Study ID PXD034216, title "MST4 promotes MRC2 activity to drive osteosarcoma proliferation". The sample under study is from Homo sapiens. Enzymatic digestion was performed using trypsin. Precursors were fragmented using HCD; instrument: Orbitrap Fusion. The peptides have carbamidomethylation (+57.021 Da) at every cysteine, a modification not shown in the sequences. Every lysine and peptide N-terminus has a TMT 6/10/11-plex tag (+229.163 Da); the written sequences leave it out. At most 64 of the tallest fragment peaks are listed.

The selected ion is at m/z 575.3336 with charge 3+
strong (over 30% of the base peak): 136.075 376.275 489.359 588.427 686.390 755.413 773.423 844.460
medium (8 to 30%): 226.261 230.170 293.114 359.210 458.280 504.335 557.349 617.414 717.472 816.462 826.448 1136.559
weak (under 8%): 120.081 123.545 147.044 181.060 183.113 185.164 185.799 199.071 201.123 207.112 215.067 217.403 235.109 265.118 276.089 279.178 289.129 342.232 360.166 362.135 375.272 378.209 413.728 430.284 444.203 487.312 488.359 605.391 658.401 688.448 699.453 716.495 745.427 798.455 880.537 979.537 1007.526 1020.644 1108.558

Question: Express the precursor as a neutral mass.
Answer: Result 1722.979 Da; calc: (m/z − 1.00728) × 3.

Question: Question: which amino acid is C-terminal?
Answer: Lysine (K).

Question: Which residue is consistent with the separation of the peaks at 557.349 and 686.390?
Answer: Peak-to-peak difference 129.041; matches glutamate (E), residue mass 129.043.

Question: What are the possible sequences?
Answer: Q[Deamidated]VVESAYEVIK (confident, 99%)

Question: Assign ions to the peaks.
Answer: Imm-Y = 136.075, int. AY-CO = 207.112, cleaved tag = 230.170, int. AY = 235.109, int. YE-CO = 265.118, int. YE = 293.114, b1 = 359.210, y1 = 376.275, a2 = 430.284, b2 = 458.280, y2 = 489.359, b3 = 557.349, y3 = 588.427, b4 = 686.390, y4-H2O = 699.453, y4 = 717.472, a5 = 745.427, b5-H2O = 755.413, b5 = 773.423, a6 = 816.462, b6-H2O = 826.448, b6 = 844.460, y5 = 880.537, b7 = 1007.526, b8 = 1136.559

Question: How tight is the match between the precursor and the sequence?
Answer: The theoretical m/z is 575.3343, which gives an error of -1.1 ppm.

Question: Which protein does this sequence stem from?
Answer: L-lactate dehydrogenase A chain (LDHA, P00338), residues 233 to 243.